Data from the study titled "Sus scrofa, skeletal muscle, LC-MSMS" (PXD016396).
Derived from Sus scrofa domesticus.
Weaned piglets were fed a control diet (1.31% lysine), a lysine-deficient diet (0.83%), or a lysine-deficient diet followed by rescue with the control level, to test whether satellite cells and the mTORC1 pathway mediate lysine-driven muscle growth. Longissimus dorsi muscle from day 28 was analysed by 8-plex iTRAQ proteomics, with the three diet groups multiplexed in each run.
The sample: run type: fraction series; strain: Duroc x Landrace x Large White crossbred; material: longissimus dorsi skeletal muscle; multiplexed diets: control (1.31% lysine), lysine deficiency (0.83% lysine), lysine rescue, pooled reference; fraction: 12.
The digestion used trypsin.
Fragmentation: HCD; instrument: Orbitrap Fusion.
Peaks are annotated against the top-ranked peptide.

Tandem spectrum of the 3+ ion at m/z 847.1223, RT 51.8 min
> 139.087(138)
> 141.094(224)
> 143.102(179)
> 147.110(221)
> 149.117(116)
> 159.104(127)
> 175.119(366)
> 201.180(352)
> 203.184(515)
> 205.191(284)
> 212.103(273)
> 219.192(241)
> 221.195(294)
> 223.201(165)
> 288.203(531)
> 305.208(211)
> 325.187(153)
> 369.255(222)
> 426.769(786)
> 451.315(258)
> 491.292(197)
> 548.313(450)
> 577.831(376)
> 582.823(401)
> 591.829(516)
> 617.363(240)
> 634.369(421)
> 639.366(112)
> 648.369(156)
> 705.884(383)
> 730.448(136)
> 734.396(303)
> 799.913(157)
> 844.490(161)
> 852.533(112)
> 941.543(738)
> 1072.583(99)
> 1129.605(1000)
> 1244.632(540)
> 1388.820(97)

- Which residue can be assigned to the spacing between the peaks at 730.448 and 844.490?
  With a residue mass of 114.043, asparagine (N) matches the gap of 114.042.

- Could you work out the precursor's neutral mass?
  Neutral mass = 3 × (m/z − 1.00728) = 2538.345 Da.

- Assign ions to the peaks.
  y1 +R 175.119, y2 +I 288.203, y5 +TVE 617.363, y6 +I 730.448, y7 +N 844.490, y8 +P 941.543, y9 +M 1072.583, y10 +G 1129.605, y11 +N[Deamidated] 1244.632, b1^2 +[iTRAQ8plex]-K[iTRAQ8plex] 369.255, b2 +D 852.533, b2^2 426.769, b3^2 +E 491.292, b4^2 +N 548.313, b5^2 +S 591.829, b6^2 +I 648.369, b7^2 +N[Deamidated] 705.884, b8^2 +G 734.396, b9^2 +M 799.913, b5-H2O^2 582.823, b6-H2O^2 639.366, internal PN 212.103, internal PNI 325.187

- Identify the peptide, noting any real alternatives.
  [iTRAQ8plex]-K[iTRAQ8plex]DENSIN[Deamidated]GMPNITVEIR
Confidence: 99%
Other contenders: none close

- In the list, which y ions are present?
  y1, y2, y5, y6, y7, y8, y9, y10 and y11.

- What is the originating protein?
  Glycogen debranching enzyme (A0A8D2C351), residues 800 to 816 (other genes whose proteins hold it: 37).